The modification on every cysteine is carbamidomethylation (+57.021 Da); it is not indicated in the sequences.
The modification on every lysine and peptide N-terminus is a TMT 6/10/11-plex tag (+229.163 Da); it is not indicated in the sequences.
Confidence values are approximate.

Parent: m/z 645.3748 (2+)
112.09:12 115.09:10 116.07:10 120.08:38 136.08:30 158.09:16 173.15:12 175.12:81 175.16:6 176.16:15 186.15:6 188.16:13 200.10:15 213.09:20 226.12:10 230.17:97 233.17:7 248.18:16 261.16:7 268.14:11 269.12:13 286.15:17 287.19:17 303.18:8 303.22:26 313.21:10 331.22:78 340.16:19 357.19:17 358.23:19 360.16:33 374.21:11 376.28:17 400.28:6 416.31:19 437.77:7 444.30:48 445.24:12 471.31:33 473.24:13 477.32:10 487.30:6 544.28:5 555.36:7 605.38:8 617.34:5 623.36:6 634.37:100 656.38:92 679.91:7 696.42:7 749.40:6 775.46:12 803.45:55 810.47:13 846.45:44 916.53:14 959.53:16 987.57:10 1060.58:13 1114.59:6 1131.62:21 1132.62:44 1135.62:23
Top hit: TLPDFIAQR
Confidence: 0.99
Modifications: only the fixed ones
Elemental formula: C56[13C]4H97N14[15N]O16
Calculated mass: 1288.7342 Da
Precursor mass error: +0.6 ppm
Cleavages seen: 8 of 8
Protein match: Aconitate hydratase B (Synpcc7942_0903, Q31PT6)
Protein positions: 449-457
Observed mass: 1288.735 Da
Order not fixed by the main ion series: none
Identified fragments: imm(R-NH3) = 112.09; imm(F) = 120.08; y1-NH3 = 158.09; y1 = 175.12; internal-AQ = 200.10; internal-PD = 213.09; whole tag = 230.17; internal-FI-CO = 233.17; internal-FI = 261.16; y2-NH3 = 286.15; y2 = 303.18; a1 = 303.22; b1 = 331.22; y3-NH3 = 357.19; internal-PDF = 360.16; y3 = 374.21; a2 = 416.31; b2 = 444.30; internal-LPDF = 473.24; y4 = 487.30; internal-PDFIA = 544.28; y5-NH3 = 617.34; y5 = 634.37; b4 = 656.38; y6 = 749.40; a5 = 775.46; b5 = 803.45; y7 = 846.45; b6 = 916.53; y8 = 959.53; b7 = 987.57

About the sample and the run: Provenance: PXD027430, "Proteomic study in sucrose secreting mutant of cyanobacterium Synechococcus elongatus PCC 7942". The sample originates from Synechococcus elongatus PCC 7942 = FACHB-805. Sample details: strain: PCC 7942. Proteins were cut into peptides with trypsin. The spectra were recorded on Q Exactive HF.